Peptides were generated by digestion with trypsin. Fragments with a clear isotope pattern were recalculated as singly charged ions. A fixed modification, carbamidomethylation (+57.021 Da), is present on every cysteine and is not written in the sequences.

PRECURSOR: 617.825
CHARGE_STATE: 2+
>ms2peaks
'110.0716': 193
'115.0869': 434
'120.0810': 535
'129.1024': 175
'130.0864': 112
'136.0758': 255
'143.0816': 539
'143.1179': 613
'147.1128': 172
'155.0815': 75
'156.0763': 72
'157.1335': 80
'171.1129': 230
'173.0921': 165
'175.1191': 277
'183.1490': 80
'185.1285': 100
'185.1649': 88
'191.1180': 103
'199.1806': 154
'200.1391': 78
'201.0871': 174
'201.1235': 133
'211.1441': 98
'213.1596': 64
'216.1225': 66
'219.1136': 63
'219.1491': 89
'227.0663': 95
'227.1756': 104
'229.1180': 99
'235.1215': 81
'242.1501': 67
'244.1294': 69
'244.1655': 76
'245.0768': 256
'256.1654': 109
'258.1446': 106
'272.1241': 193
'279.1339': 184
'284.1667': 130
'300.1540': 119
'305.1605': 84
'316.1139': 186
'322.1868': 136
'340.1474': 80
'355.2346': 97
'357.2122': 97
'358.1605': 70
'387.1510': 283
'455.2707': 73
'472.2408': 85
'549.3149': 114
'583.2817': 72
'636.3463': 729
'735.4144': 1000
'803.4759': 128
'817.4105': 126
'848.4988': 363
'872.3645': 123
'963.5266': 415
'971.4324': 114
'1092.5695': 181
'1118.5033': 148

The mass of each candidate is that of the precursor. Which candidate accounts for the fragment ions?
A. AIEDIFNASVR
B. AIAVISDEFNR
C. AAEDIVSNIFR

C; AAEDIVSNIFR. Totals of matched b and y ions: 2 for A, 4 for B and 11 for C.

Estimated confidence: 99%
Labelled peaks: 115.09 [a2] | 120.08 [imm F] | 143.08 [b2] | 173.09 [int. AE-CO] | 175.12 [y1] | 185.16 [int. IV-CO] | 201.09 [int. AE] | 201.12 [int. DI-CO] | 213.16 [int. IV] | 227.07 [int. ED-H2O] | 229.12 [int. DI] | 244.13 [a3] | 245.08 [int. ED] | 272.12 [b3] | 305.16 [y2-NH3] | 316.11 [int. AED] | 322.19 [y2] | 340.15 [int. EDI-H2O] | 358.16 [int. EDI] | 387.15 [b4] | 549.31 [y4] | 636.35 [y5] | 735.41 [y6] | 848.50 [y7] | 963.53 [y8] | 1092.57 [y9]